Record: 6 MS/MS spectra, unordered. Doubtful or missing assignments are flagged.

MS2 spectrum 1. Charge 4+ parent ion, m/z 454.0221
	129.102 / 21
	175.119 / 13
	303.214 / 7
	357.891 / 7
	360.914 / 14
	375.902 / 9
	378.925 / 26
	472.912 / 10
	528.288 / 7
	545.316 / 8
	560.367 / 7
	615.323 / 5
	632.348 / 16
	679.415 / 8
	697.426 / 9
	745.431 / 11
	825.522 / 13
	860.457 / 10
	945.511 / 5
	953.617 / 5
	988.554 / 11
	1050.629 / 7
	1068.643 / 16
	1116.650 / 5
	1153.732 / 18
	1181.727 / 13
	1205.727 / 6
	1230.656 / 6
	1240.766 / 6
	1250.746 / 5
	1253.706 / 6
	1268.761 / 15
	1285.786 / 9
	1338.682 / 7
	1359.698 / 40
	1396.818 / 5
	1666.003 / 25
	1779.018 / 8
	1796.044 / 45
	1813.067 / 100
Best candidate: FKRKHKKDISQNKR, 0.99
Peak labels:
- y1, 175.119
- y2, 303.214
- y4, 545.316
- y5, 632.348
- y6, 745.431
- y7, 860.457
- y8, 988.554
- y9, 1116.650
- y10, 1253.706
- y13, 1666.003
- b4, 560.367
- b5, 697.426
- b6, 825.522
- b7, 953.617
- b8, 1068.643
- b9, 1181.727
- b10, 1268.761
- b11, 1396.818
- y4-NH3, 528.288
- y5-NH3, 615.323
- b5-H2O, 679.415
- b8-H2O, 1050.629
- b10-H2O, 1250.746
- a9, 1153.732
- a10, 1240.766
- precursor, 1813.067

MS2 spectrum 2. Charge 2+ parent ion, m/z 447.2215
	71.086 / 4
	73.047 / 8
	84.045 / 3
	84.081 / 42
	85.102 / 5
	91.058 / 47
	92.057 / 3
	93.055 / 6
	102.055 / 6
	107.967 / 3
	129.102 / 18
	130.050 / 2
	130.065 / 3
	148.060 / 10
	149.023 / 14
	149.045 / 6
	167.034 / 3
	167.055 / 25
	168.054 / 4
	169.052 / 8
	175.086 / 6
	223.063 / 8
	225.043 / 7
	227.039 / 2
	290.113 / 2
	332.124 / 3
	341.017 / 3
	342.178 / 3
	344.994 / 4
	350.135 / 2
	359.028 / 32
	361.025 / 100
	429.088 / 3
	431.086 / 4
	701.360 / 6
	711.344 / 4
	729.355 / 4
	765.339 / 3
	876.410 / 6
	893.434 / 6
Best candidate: KAKESW[Oxidation]E, 0.40
Peak labels:
- y1, 148.060
- y2, 350.135
- y6, 765.339
- y1-H2O, 130.050
- y2-H2O, 332.124
- b6-NH3, 729.355
- precursor, 893.434
- imm. E-H2O, 84.045
- imm. K-NH3, 84.081
- imm. E, 102.055

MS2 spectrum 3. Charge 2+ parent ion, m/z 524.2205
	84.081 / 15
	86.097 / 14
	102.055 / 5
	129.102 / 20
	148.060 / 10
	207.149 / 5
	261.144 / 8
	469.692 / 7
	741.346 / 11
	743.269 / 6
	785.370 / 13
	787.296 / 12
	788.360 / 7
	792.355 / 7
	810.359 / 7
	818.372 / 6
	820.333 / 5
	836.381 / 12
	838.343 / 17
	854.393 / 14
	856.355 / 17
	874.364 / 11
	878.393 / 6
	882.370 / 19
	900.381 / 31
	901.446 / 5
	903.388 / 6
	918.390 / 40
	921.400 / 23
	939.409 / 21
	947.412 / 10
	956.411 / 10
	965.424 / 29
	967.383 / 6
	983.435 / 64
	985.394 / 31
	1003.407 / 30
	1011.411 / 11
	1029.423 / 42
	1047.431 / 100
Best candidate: M[Oxidation]DTKEKLE, carrying a calcium ion in place of two protons (+37.947 Da) at an undetermined site, 0.40
Peak labels:
- y1, 148.060
- y2, 261.144
- y6, 785.370
- b6, 787.296
- b7, 900.381
- b7-CH4SO, 836.381
- b7-H2O, 882.370
- precursor, 1047.431
- imm. K-NH3, 84.081
- imm. L/I, 86.097
- imm. E, 102.055

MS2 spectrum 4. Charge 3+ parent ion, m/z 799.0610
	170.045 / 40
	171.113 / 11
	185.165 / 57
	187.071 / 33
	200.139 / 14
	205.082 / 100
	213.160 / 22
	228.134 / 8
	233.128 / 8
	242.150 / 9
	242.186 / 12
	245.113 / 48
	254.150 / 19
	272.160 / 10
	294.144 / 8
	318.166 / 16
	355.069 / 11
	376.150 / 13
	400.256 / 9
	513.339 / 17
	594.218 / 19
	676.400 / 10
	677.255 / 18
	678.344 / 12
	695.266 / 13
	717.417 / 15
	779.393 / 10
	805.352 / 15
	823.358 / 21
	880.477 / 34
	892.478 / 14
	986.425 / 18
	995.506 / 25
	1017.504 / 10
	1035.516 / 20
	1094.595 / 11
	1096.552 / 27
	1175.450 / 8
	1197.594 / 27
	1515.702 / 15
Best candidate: VIKPYDW[Dioxidation]TYTTDYKGTLLGE, 0.35
Peak labels:
- y2, 205.082
- y3, 318.166
- y7, 717.417
- y8, 880.477
- y9, 995.506
- y10, 1096.552
- y11, 1197.594
- b2, 213.160
- b8, 1035.516
- b12, 1515.702
- y2-H2O, 187.071
- b8-H2O, 1017.504
- a2, 185.165
- int(LG), 171.113
- int(IK), 242.186
- int(GTL-H2O), 254.150
- int(GTL), 272.160
- int(PYD), 376.150
- int(KGTL), 400.256
- int(PYDW[Dioxidation]), 594.218
- int(PYDW[Dioxidation]T), 695.266

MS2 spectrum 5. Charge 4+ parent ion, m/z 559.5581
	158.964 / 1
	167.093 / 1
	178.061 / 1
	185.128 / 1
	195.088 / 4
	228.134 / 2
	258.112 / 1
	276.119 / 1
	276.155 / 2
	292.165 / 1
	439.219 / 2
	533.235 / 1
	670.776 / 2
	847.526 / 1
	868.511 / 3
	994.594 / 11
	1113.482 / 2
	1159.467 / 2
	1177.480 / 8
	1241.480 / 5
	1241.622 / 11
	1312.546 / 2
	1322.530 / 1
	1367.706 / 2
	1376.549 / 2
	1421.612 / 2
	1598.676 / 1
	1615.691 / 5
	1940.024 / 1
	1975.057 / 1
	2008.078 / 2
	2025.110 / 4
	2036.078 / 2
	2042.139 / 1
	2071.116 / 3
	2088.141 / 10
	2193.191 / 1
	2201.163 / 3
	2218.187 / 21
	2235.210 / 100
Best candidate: ARIRQKDEEDKARFRGIF, 0.60
Peak labels:
- y8, 994.594
- y11, 1367.706
- y16, 2008.078
- b7, 868.511
- b10, 1241.622
- b16-NH3, 1940.024
- precursor, 2235.210

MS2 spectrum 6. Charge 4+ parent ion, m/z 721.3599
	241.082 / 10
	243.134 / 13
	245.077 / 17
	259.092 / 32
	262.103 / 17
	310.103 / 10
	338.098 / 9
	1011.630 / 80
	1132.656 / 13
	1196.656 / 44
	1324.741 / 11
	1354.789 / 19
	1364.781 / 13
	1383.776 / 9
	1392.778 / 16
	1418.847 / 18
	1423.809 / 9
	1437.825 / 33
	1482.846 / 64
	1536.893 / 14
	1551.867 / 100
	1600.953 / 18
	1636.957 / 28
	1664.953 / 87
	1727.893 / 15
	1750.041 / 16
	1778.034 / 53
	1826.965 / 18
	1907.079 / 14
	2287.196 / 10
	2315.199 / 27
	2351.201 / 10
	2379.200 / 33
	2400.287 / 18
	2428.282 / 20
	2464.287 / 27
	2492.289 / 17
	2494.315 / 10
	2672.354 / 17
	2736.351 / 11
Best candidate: SM[Oxidation]LKNLSRIHPVSTM[Dioxidation]VKGMYGIENE, 0.15; else SM[Oxidation]LKNLSRIHPVSTMVKGM[Dioxidation]YGIENE, 0.15
These differ only in where the modification sits.
Peak labels (first sequence):
- y2, 262.103
- b10, 1196.656
- b12, 1392.778
- b21, 2379.200
- b22, 2492.289
- y2-NH3, 245.077
- b10-CH4SO, 1132.656
- b21-CH4SO, 2315.199
- b22-CH4SO, 2428.282
- a12, 1364.781
- a21, 2351.201
- a22, 2464.287

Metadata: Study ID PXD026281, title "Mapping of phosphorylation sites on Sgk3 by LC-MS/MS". Source species: Homo sapiens. Recorded for this sample: strain: HEK 293T cells (expression host); material: purified recombinant Sgk3 protein; extract: GluC digest. Protein digestion was performed with Glu-C. Spectrometer: Q Exactive. Fragments with a clear isotope pattern were recalculated as singly charged ions.